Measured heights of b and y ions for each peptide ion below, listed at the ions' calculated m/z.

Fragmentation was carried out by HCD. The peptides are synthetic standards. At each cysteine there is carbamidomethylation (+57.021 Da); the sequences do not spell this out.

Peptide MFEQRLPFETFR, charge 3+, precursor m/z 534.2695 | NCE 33
175.1190|7.3 (y1)
212.1212|0.1 (y3++)
279.1162|7.1 (b2)
322.1874|1.8 (y2)
346.6629|4.2 (b5++)
398.7030|4.2 (y6++)
403.2049|0.7 (b6++)
408.1588|1.1 (b3)
423.2350|10.1 (y3)
451.7313|0.5 (b7++)
455.2451|0.4 (y7++)
533.2957|6.7 (y8++)
552.2776|8.3 (y4)
597.3250|47.1 (y9++)
661.8462|96.9 (y10++)
692.3185|5.0 (b5)
699.3461|7.9 (y5)
735.3804|100.0 (y11++)
796.3988|19.9 (y6)
805.4025|2.6 (b6)
909.4828|4.2 (y7)
1049.5237|0.8 (b8)

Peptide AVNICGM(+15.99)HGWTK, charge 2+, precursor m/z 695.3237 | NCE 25
147.1128|9.8 (y1)
171.1128|11.5 (b2)
248.1605|11.9 (y2)
285.1557|49.8 (b3)
398.2398|9.5 (b4)
496.7075|8.8 (y8++)
553.2495|8.2 (y9++)
610.2710|100.0 (y10++)
659.8052|9.1 (y11++)
832.3770|32.1 (y7)
992.4077|72.6 (y8)
1105.4917|12.3 (y9)
1142.4869|9.9 (b10)
1219.5347|12.9 (y10)

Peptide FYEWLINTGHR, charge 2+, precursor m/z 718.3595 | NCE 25
175.1190|11.6 (y1)
311.1390|52.5 (b2)
312.1779|6.4 (y2)
369.1993|14.1 (y3)
405.7327|3.1 (y7++)
440.1816|57.7 (b3)
470.2470|14.9 (y4)
498.7723|14.0 (y8++)
563.2936|40.5 (y9++)
584.2899|63.3 (y5)
626.2609|20.9 (b4)
644.8253|21.3 (y10++)
697.3740|100.0 (y6)
739.3450|22.4 (b5)
810.4581|74.6 (y7)
852.4291|7.4 (b6)
966.4720|2.1 (b7)
996.5374|62.9 (y8)
1067.5197|1.7 (b8)
1124.5411|1.2 (b9)
1125.5800|50.9 (y9)
1261.6000|3.2 (b10)
1288.6433|2.5 (y10)

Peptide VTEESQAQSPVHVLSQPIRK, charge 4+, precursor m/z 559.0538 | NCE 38
147.1128|11.7 (y1)
201.1234|50.0 (b2)
257.1790|14.4 (y4++)
303.2139|9.1 (y2)
330.1660|4.9 (b3)
416.2980|5.2 (y3)
421.2664|2.0 (y7++)
425.2628|3.0 (y11+++)
459.2086|10.4 (b4)
513.3508|100.0 (y4)
539.3300|56.0 (y9++)
546.2406|5.7 (b5)
588.8642|6.1 (y10++)
637.3906|46.1 (y11++)
641.4093|11.8 (y5)
674.2991|5.5 (b6)
680.9066|58.0 (y12++)
728.4413|50.6 (y6)
744.9359|13.7 (y13++)
780.4545|40.5 (y14++)
841.5254|78.1 (y7)
844.4838|3.6 (y15++)
887.9998|14.3 (y16++)
940.5938|46.6 (y8)
952.5211|5.2 (y17++)
1077.6527|25.3 (y9)
1176.7212|3.8 (y10)
1273.7739|13.9 (y11)
1360.8059|7.2 (y12)

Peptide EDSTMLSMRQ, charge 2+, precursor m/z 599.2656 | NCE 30
147.0764|51.3 (y1)
245.0768|15.9 (b2)
303.1775|10.2 (y2)
317.6707|0.8 (y5++)
332.1089|4.8 (b3)
383.1909|1.4 (y6++)
433.1565|3.5 (b4)
434.2180|17.3 (y3)
477.2308|1.9 (y8++)
521.2501|100.0 (y4)
564.1970|2.8 (b5)
634.3341|91.9 (y5)
677.2811|1.1 (b6)
765.3746|49.4 (y6)
866.4222|17.9 (y7)
953.4543|20.3 (y8)
1068.4812|3.0 (y9)

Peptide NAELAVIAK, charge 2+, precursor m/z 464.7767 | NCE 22
147.1128|4.3 (y1)
186.0873|72.0 (b2)
218.1499|9.2 (y2)
251.1734|0.2 (y5++)
307.7154|1.1 (y6++)
315.1299|29.8 (b3)
331.2340|11.3 (y3)
372.2367|1.0 (y7++)
407.7553|8.7 (y8++)
428.2140|6.6 (b4)
430.3024|11.8 (y4)
499.2511|3.5 (b5)
501.3395|36.7 (y5)
598.3195|2.9 (b6)
614.4236|65.0 (y6)
711.4036|1.2 (b7)
743.4662|100.0 (y7)
782.4407|0.5 (b8)
814.5033|11.4 (y8)

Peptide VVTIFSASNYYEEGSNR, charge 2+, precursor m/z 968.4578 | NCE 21
199.1441|10.2 (b2)
300.1918|25.5 (b3)
413.2758|31.9 (b4)
433.2154|17.1 (y4)
560.3442|20.9 (b5)
562.2579|13.8 (y5)
647.3763|9.7 (b6)
691.3005|16.5 (y6)
718.4134|17.0 (b7)
762.3235|23.3 (y13++)
805.4454|9.2 (b8)
818.8655|15.6 (y14++)
854.3639|34.2 (y7)
869.3893|41.4 (y15++)
1017.4272|24.6 (y8)
1082.5516|14.5 (b10)
1131.4701|68.7 (y9)
1218.5022|84.8 (y10)
1289.5393|52.7 (y11)
1376.5713|100.0 (y12)
1503.7002|8.8 (b13)
1523.6398|82.5 (y13)

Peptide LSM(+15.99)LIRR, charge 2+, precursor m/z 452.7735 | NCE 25
175.1190|100.0 (y1)
201.1234|23.4 (b2)
279.1977|6.1 (y4++)
331.2201|7.3 (y2)
348.1588|9.0 (b3)
352.7154|19.7 (y5++)
396.2314|31.3 (y6++)
444.3041|8.6 (y3)
461.2428|10.8 (b4)
557.3882|8.4 (y4)
730.4280|36.5 (b6)

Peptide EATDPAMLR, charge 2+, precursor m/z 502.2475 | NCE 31
175.1190|40.8 (y1)
201.0870|9.1 (b2)
288.2030|70.3 (y2)
294.1703|23.1 (y5++)
419.2435|3.7 (y3)
490.2806|12.4 (y4)
587.3334|100.0 (y5)
702.3604|15.2 (y6)
803.4080|15.8 (y7)

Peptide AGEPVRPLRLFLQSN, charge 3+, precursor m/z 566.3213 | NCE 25
129.0659|11.4 (b2)
133.0608|33.5 (y1)
220.0928|36.0 (y2)
258.1085|14.2 (b3)
305.6690|0.5 (b6++)
348.1514|2.2 (y3)
454.2296|0.3 (b5)
461.2354|0.9 (y4)
488.7880|1.7 (b9++)
545.3300|1.9 (b10++)
618.8642|6.8 (b11++)
622.3671|0.6 (y10++)
671.9013|1.0 (y11++)
675.4062|25.8 (b12++)
720.4277|56.7 (y12++)
739.4355|100.0 (b13++)
782.9515|53.6 (b14++)
784.9490|5.2 (y13++)
813.4597|9.0 (y14++)

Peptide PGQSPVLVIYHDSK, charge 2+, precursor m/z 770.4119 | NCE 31
147.1128|16.9 (y1)
155.0815|8.4 (b2)
234.1448|26.7 (y2)
283.1401|53.9 (b3)
349.1718|17.1 (y3)
370.1721|45.9 (b4)
467.2249|5.0 (b5)
486.2307|41.0 (y4)
566.2933|5.9 (b6)
585.8295|6.4 (y10++)
629.3455|5.2 (y11++)
649.2940|41.5 (y5)
679.3774|16.3 (b7)
762.3781|52.2 (y6)
778.4457|7.5 (b8)
861.4465|30.7 (y7)
891.5298|6.2 (b9)
974.5306|32.4 (y8)
1073.5990|6.8 (y9)
1170.6517|100.0 (y10)
1257.6837|36.9 (y11)
1442.7638|5.6 (y13)

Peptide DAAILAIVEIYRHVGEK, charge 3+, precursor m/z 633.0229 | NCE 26
147.1128|0.4 (y1)
187.0713|23.9 (b2)
258.1085|36.6 (b3)
333.1768|2.3 (y3)
371.1925|15.7 (b4)
484.2766|4.4 (b5)
501.2800|0.4 (y8++)
555.3137|0.8 (b6)
565.8013|1.7 (y9++)
569.3042|0.5 (y5)
615.3355|6.6 (y10++)
671.8775|13.2 (y11++)
707.3961|46.2 (y12++)
763.9381|100.0 (y13++)
820.4802|40.6 (y14++)
855.9987|38.2 (y15++)
896.5088|1.3 (b9)
1130.5953|0.7 (y9)